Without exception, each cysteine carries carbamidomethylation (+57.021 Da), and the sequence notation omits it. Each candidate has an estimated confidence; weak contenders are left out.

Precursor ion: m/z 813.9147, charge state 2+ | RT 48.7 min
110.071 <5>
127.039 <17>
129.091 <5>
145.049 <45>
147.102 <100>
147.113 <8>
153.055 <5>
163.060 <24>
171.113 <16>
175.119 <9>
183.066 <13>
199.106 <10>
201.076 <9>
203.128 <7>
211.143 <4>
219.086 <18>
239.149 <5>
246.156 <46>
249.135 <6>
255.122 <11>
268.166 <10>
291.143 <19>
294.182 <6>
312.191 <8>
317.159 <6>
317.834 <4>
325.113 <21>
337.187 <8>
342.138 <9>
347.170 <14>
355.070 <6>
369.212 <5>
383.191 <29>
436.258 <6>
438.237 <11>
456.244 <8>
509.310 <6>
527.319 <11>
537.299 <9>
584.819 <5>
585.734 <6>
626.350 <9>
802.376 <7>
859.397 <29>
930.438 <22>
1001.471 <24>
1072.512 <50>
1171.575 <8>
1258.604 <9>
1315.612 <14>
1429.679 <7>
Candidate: TPLGSVAAAGGGAGAGADAR (0.99)
Chemical formula: C66H111N23O25; Matched intensity: 41%; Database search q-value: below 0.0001; Protein: VIT domain-containing protein (CHLRE_06g297800v5, A0A2K3DQQ3); Species: Chlamydomonas reinhardtii; Observed mass: 1625.815 Da; Order not shown by the fragments: T1-P2, G11-D18
Peaks accounted for: 175.12 -> y1 | 246.16 -> y2 | 802.38 -> y10 | 859.40 -> y11 | 930.44 -> y12 | 1001.47 -> y13 | 1072.51 -> y14 | 1171.58 -> y15 | 1258.60 -> y16 | 1315.61 -> y17 | 199.11 -> b2 | 312.19 -> b3 | 369.21 -> b4 | 456.24 -> b5 | 626.35 -> b7 | 294.18 -> b3-H2O | 438.24 -> b5-H2O | 537.30 -> b6-H2O | 171.11 -> a2 | 268.17 -> PLG internal

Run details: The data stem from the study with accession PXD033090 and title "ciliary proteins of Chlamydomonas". The sample derives from Chlamydomonas reinhardtii. Conditions of this sample: strain: 21gr (CC-1690, mt+); genotype: wild type; material: cilia. Protein digestion was performed with trypsin. Acquisition details: instrument Q Exactive HF, fragmentation HCD.